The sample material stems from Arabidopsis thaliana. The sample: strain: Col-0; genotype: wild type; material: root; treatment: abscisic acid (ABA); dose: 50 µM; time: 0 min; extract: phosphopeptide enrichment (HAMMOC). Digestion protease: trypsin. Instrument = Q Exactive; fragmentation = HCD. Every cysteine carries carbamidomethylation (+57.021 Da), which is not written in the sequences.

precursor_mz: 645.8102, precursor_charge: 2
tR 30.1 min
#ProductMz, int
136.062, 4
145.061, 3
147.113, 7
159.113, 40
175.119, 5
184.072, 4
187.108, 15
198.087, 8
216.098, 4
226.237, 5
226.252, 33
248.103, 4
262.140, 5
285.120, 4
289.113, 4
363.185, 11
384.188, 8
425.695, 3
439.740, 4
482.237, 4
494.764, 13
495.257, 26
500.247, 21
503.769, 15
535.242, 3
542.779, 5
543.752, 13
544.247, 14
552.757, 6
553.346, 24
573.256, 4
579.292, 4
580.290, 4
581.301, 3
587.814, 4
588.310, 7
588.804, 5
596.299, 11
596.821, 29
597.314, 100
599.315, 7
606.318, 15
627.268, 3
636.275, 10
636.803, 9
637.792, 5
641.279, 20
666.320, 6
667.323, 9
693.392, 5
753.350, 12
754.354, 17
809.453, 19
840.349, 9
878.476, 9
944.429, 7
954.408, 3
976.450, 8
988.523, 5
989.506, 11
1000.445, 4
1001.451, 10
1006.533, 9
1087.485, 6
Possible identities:
#1 SVQS[Phospho]PIVHTDK | confident
Mods: phosphorylation on S4
Precursor mass error: +3.2 ppm
Share of listed intensity explained: 38%
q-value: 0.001
Order taken from the database: S1-V2, P5-I6
Peak labels: 147.113 (y1); 262.140 (y2); 363.185 (y3); 500.247 (y4); 599.315 (y5); 809.453 (y7); 976.450 (y8); 552.757 (y9^2); 187.108 (b2); 482.237 (y4-H2O); 581.301 (y5-H2O); 878.476 (y8-H3PO4); 439.740 (y8-H3PO4^2); 1006.533 (y9-H3PO4); 1087.485 (y9-NH3); 503.769 (y9-H3PO4^2); 543.752 (y9-H2O^2); 544.247 (y9-NH3^2); 384.188 (b4-H3PO4); 693.392 (b7-H3PO4); 159.113 (a2); 596.821 (parent-H3PO4^2); 636.803 (parent-H2O^2)